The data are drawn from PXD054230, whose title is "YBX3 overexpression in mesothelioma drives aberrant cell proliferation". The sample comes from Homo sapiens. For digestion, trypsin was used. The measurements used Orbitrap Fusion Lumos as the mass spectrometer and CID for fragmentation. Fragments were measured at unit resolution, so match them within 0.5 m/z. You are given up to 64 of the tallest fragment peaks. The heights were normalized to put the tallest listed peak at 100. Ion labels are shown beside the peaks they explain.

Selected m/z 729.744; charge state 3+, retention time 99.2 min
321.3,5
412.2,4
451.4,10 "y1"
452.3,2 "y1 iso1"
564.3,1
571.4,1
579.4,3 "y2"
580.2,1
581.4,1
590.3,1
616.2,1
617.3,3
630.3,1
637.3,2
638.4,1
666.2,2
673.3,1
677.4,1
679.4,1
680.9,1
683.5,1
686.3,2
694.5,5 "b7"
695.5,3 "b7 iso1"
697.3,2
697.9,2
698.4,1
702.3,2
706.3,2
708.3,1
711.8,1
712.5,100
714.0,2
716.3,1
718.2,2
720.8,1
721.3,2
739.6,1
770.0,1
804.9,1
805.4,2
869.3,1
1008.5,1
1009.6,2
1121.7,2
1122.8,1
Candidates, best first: {"ILAIGLINEALDEGDAQK[+304.2071]": "90%"}
Mods: a TMTpro tag on K18 | Molecular formula: C90[13C]7H164N22[15N]2O32 | Monoisotopic mass: 2186.2119 Da | Intensity explained: 12% | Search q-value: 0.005 | Protein match: Ras GTPase-activating-like protein IQGAP1 (IQGAP1, P46940) | Position in protein: 539-556 | Stretches of unproven order: I1-I7, N8-A16